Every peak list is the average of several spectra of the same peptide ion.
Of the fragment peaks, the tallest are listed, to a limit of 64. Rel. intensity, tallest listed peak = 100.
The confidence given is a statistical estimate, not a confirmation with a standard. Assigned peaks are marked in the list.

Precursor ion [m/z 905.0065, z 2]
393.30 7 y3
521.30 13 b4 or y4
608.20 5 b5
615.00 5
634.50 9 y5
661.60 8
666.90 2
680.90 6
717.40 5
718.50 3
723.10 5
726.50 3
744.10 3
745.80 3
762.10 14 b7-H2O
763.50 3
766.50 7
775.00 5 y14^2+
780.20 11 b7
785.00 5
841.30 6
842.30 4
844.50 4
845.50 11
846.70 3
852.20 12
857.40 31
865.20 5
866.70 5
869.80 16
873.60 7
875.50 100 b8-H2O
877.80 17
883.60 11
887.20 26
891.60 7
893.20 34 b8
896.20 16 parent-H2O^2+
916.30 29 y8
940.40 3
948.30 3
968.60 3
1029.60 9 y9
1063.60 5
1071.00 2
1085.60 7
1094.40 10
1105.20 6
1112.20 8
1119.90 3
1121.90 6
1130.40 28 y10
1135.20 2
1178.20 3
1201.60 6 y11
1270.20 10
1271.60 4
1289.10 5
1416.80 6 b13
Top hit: FIFLSATLPNALQFAR
Probability: 0.99
PTMs: none
Chemical formula: C87H133N21O21
Calculated monoisotopic mass: 1807.9985 Da
Bond coverage: 7 of 15

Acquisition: Origin (species): Schizosaccharomyces pombe. These are CID spectra. Fragment masses are of low resolution, good to about 0.5 m/z.